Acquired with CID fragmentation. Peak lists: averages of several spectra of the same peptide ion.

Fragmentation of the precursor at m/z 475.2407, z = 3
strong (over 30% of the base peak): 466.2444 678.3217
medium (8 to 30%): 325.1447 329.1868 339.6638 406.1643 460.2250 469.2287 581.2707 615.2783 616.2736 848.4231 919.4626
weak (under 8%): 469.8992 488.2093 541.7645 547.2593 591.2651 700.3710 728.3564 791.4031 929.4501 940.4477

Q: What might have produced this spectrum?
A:
- QVNYAGLPDHPGR, 99%

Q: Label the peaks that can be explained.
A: 678.32 y6 | 466.24 y4 | 848.42 y8 | 919.46 y9 | 339.66 y6 2+ | 329.19 y3 | 615.28 b6-H2O | 581.27 y5 | 616.27 b6-H2O iso1 | 469.23 parent-H2O 3+ | 325.14 b3-NH3 | 406.16 internal-NYAG | 728.36 b7-H2O | 541.76 y10 2+ | 488.21 b4-NH3 | 791.40 y7

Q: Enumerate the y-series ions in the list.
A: y3, y4, y5, y6, y7, y8, y9 and y10.

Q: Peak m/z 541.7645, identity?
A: m/z 541.7645 is due to y10 2+, that is, the last 10 residues (YAGLPDHPGR), charge 2+.